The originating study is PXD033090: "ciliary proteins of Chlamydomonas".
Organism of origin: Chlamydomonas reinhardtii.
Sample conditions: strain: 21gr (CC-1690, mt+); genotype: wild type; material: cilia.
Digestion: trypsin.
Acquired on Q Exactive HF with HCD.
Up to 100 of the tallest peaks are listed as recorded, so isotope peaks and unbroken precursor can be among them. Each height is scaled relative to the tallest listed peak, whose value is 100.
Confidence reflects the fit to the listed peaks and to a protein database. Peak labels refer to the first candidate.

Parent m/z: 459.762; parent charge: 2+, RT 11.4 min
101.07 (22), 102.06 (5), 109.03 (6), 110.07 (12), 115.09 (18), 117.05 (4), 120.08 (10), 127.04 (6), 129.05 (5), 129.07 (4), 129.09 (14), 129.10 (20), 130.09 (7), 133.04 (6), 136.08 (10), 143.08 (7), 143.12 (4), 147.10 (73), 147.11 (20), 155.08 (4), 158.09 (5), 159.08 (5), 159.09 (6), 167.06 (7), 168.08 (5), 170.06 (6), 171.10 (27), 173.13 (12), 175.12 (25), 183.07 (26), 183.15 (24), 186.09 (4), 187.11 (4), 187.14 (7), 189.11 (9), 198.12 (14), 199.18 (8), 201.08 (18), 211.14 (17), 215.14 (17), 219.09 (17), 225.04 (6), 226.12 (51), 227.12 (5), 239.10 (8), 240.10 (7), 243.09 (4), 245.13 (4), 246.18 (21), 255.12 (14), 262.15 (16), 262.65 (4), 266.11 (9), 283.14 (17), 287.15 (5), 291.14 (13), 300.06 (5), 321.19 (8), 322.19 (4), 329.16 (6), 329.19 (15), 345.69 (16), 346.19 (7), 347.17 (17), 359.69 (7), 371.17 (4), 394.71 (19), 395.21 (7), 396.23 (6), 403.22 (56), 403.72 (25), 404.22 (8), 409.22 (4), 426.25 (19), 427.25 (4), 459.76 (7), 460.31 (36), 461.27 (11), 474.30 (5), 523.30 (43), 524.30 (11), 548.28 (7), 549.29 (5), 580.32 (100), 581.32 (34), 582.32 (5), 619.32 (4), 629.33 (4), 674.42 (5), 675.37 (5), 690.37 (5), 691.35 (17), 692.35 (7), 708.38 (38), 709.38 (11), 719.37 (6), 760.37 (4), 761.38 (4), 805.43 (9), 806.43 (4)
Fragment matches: 175.12 = y1 +R; 329.19 = y3 +PG; 426.25 = y4 +P; 523.30 = y5 +P; 262.15 = y5^2; 580.32 = y6 +G; 708.38 = y7 +Q; 805.43 = y8 +P; 403.22 = y8^2; 211.14 = b2 +LP; 396.23 = b4 +QG; 158.09 = y1-17; 409.22 = y4-17; 691.35 = y7-17; 394.71 = y8-17^2; 321.19 = b3-18; 183.15 = a2; 459.76 = precursor^2; 283.14 = internal PQG; 101.07 = Imm-Q; 262.65 = y5^2 iso1; 395.21 = y8-17^2 iso1; 403.72 = y8^2 iso1; 404.22 = y8^2 iso2; 427.25 = y4 iso1; 524.30 = y5 iso1; 581.32 = y6 iso1; 582.32 = y6 iso2; 692.35 = y7-17 iso1; 709.38 = y7 iso1; 806.43 = y8 iso1
Peptide: LPQGPPPGR, confident
PTMs: none; Elemental formula: C41H67N13O11; Monoisotopic mass: 917.5083 Da; Share of listed intensity explained: 44%; Backbone bonds with an ion: 7 of 8; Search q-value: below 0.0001; Protein match: Uncharacterized protein (CHLRE_13g603850v5, A0A2K3D1B5); Position in protein: 145-153; Stretches of unproven order: P7-G8